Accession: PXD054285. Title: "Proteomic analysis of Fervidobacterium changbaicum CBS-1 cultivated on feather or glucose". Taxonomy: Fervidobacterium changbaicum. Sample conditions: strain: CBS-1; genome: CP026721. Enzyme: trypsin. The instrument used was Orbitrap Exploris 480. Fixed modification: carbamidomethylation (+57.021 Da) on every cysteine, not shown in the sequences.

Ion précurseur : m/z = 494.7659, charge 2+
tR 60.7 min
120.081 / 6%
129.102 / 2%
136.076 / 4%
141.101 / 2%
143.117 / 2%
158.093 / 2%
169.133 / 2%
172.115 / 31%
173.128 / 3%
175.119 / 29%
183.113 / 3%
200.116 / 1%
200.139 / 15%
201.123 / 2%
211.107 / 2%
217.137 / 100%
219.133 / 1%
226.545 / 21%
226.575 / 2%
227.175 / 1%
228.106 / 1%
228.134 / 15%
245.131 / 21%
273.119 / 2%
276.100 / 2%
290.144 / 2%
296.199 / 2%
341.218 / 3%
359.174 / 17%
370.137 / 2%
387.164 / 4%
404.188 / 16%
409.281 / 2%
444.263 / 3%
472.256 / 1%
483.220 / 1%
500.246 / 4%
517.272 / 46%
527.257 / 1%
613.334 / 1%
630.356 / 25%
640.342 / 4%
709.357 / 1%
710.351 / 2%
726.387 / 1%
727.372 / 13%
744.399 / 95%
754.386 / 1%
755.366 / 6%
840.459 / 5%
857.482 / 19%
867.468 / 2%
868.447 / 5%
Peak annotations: y1-NH3 = 158.09, y1 = 175.12, internal-LN-CO = 200.14, a2 = 217.14, internal-IL = 227.18, internal-LN = 228.13, b2 = 245.13, y2-NH3 = 273.12, y2 = 290.14, internal-LNI = 341.22, b3 = 359.17, y3-NH3 = 387.16, y3 = 404.19, a4 = 444.26, b4 = 472.26, y4-NH3 = 500.25, y4 = 517.27, y5-NH3 = 613.33, y5 = 630.36, y6-H2O = 726.39, y6-NH3 = 727.37, y6 = 744.40, y7-NH3 = 840.46, y7 = 857.48
First choice: MLNILNDR (0.99)
Mass error: +0.1 ppm
Matched intensity: 79%
Bond coverage: 7 of 7
Protein match: SLH domain-containing protein (CBS1_03115, A0ABX5QR65)
Location: 71-78
Protein's organism: Fervidobacterium changbaicum
Neutral mass: 987.517 Da